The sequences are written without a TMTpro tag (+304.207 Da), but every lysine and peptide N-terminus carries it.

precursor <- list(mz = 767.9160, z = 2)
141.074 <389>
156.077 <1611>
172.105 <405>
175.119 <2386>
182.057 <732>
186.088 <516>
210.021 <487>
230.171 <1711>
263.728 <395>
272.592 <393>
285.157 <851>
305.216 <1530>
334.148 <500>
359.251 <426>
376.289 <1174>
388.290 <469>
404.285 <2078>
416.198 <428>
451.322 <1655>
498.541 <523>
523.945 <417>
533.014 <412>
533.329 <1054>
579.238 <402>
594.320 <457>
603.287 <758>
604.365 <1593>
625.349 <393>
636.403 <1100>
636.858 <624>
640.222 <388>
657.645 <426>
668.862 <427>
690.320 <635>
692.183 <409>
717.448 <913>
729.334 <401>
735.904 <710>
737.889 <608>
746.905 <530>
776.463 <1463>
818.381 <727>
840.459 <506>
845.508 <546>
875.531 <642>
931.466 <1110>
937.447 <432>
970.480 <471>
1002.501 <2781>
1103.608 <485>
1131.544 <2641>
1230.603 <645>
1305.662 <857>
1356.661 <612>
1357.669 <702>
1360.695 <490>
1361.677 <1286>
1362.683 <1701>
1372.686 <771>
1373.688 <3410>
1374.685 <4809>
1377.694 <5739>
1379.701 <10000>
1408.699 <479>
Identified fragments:
175.119,y(1)
305.216,intact tag
376.289,a(1)
404.285,b(1)
533.329,b(2)
603.287,y(6)
604.365,b(3)
690.320,y(7)
717.448,b(4)
818.381,y(8)
845.508,b(5)
931.466,y(9)
1002.501,y(10)
1103.608,b(9)
1131.544,y(11)
First choice: VEALQSGGGQER (very high)
PTMs: only the fixed ones; Precursor mass error: +6.7 ppm; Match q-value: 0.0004; From protein: Cysteine desulfurase (Nfs1, Q9Z1J3); Organism: Mus musculus; Neutral mass: 1533.817 Da; Residues the ladder does not order: Q10-E11

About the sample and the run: The sample under study is from Mus musculus. Protease: trypsin. Precursors were fragmented using HCD; instrument: Orbitrap Exploris 480.